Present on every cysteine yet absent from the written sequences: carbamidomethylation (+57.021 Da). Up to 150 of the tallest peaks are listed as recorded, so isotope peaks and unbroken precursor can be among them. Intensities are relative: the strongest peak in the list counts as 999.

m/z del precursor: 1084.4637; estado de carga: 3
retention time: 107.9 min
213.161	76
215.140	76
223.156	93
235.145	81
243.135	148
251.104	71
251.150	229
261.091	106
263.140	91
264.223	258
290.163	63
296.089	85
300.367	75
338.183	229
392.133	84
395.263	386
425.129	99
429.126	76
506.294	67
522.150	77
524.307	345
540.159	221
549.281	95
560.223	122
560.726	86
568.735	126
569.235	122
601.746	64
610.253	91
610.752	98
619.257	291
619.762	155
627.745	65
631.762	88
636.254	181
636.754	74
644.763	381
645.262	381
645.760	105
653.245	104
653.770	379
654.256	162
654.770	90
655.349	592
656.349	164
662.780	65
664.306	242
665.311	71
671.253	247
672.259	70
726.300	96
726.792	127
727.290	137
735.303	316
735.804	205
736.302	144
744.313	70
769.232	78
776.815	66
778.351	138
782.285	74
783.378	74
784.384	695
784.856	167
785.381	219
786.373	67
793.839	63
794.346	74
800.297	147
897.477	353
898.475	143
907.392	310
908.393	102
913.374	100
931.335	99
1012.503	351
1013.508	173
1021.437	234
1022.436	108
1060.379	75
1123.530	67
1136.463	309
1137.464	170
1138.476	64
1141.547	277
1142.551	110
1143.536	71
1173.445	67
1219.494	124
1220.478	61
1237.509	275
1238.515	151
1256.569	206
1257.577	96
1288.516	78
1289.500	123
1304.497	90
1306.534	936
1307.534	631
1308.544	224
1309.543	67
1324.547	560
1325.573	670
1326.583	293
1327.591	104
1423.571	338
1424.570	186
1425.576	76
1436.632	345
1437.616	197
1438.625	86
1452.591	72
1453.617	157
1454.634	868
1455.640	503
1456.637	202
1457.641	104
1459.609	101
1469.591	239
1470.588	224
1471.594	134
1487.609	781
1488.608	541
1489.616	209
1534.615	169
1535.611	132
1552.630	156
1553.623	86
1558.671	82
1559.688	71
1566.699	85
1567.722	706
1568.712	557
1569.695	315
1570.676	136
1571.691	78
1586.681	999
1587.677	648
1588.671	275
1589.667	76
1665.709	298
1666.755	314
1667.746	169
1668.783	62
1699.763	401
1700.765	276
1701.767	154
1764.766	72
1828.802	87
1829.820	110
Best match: HLSPNDNENDTSYVIES[Phospho]DEDLEMEMLK[Label:2H(4)]
Conf.: almost certain
Other contenders: nothing close
Error: +5.6 ppm
Share of listed intensity explained: 76%
Cleavages seen: 23 of 26
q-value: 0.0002
From protein: Bifunctional 3'-5' exonuclease/ATP-dependent helicase WRN (WRN, Q14191)
Neutral mass: 3250.369 Da
Order not fixed by the main ion series: H1-L2, P4-N5, L26-K27
Assignments:
b14 1586.681
b12-18 1306.534
y12-98 1454.634
b13 1487.609
y13-98 1567.722
y6 784.384
b14 isotope 1587.677
b12-18 isotope 1307.534
y5 655.349
b12 1324.547
y13-98 isotope 1568.712
b13 isotope 1488.608
y12-98 isotope 1455.640
b15 1699.763
y3 395.263
b12-18^2+ 653.770
y7 897.477
y8 1012.503
y4 524.307
y11 1423.571
b13-18^2+ 735.303
b8 907.392
b10 1136.463
y13 1665.709
b11^2+ 619.257
y9 1141.547
b15 isotope 1700.765
b14 2nd isotope 1588.671
b11 1237.509
y2 264.223
b6 664.306
b13-18 1469.591
b9 1021.437
b3 338.183
b2 251.150
b13-18 isotope 1470.588
b12-18 2nd isotope 1308.544
y6 isotope 785.381
b13 2nd isotope 1489.616
y10 1256.569
b13-18^2+ isotope 735.804
y12-98 2nd isotope 1456.637
y11 isotope 1424.570
y8 isotope 1013.508
b10 isotope 1137.464
y12-18 1534.615
y5 isotope 656.349
b12-17^2+ 654.256
y12 1552.630
b11^2+ isotope 619.762
b15 2nd isotope 1701.767
b11 isotope 1238.515
internal IE 243.135
b13-18^2+ 2nd isotope 736.302
y7 isotope 898.475
b7 778.351
b13-18 2nd isotope 1471.594
y12-18 isotope 1535.611
b10^2+ 568.735
b11-18 1219.494
b10-17^2+ 560.223
b10^2+ isotope 569.235
y9 isotope 1142.551
b16 isotope 1829.820
b9 isotope 1022.436
internal EM 261.091
y12-98 3rd isotope 1457.641
b8 isotope 908.393
a13 1459.609
b11-17^2+ 610.752
y10 isotope 1257.577
b5 549.281
a2 223.156
internal YV 263.140
b11-18^2+ 610.253
b16 1828.802
b10-17^2+ isotope 560.726
y12 isotope 1553.623
internal MEM 392.133
internal YV-28 235.145
internal VI 213.161
y11 2nd isotope 1425.576
internal IE-28 215.140
b14 3rd isotope 1589.667
b14^2+ isotope 794.346
y14 1764.766
internal SY 251.104
b6 isotope 665.311
b13^2+ 744.313
y4-18 506.294
b12-18 3rd isotope 1309.543
y9-18 1123.530
y12^2+ 776.815
b12^2+ 662.780
b10 2nd isotope 1138.476
b14^2+ 793.839
b11-17 1220.478

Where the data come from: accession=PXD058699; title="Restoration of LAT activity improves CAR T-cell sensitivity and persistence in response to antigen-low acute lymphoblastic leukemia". The material is from Homo sapiens. Experimental condition: strain: Jurkat (CD22BBz CAR clone) co-incubated with NALM6; material: cells; time: 15 min co-incubation; extract: phosphopeptides (TiO2 and Fe-NTA enrichment); fraction: high pH fraction 11. The digestion used trypsin. The measurements used Q Exactive HF-X as the mass spectrometer and HCD for fragmentation.